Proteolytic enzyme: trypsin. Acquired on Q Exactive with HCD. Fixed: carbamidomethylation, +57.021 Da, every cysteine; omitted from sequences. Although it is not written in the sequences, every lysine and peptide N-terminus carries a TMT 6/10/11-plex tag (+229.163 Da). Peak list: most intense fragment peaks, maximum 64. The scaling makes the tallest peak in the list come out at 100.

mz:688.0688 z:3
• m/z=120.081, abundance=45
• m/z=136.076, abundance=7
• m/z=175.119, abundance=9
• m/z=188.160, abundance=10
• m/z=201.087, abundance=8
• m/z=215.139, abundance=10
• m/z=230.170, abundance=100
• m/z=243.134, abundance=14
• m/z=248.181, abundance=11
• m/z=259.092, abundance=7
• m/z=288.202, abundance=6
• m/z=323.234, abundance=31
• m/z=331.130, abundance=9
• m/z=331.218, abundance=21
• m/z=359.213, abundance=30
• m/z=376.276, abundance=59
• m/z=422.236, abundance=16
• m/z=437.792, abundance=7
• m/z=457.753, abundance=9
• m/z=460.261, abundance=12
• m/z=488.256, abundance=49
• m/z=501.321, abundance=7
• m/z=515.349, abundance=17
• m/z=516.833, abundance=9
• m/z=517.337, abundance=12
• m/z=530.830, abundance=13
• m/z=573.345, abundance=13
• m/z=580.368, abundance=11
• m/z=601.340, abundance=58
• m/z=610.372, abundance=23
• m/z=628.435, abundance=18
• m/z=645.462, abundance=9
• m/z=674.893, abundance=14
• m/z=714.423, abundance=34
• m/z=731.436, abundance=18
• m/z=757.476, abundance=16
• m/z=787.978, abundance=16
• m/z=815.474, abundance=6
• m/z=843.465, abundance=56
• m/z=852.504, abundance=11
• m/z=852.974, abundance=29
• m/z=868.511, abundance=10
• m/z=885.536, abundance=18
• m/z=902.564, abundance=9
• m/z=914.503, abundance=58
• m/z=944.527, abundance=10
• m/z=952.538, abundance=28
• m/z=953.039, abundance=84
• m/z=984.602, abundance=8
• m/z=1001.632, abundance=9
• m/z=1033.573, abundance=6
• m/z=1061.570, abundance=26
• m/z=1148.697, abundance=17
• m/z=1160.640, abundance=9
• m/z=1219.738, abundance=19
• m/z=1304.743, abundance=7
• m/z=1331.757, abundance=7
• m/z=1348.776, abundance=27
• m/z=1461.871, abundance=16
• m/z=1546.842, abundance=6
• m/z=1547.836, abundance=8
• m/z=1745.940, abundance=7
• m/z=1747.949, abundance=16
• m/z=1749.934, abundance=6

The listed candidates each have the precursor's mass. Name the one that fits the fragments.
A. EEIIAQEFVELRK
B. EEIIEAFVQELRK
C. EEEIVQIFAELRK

Choice B, EEIIEAFVQELRK. Totals of matched b and y ions: 13 for A, 23 for B and 7 for C.

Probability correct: 99%
Peak annotations: F immonium (120.081); int. EA (201.087); int. EI-CO (215.139); intact tag (230.170); int. EI (243.134); y3^2+ (323.234); a1 (331.218); b1 (359.213); y1 (376.276); a2 (460.261); b2 (488.256); y6^2+ (501.321); y2-NH3 (515.349); a3 (573.345); b3 (601.340); y8^2+ (610.372); y3-NH3 (628.435); y3 (645.462); y9^2+ (674.893); b4 (714.423); y10^2+ (731.436); y4-NH3 (757.476); y11^2+ (787.978); a5 (815.474); b5 (843.465); y12^2+ (852.504); y5-NH3 (885.536); y5 (902.564); b6 (914.503); y6-NH3 (984.602); y6 (1001.632); a7 (1033.573); b7 (1061.570); y7 (1148.697); b8 (1160.640); y8 (1219.738); y9-NH3 (1331.757); y9 (1348.776); y10 (1461.871)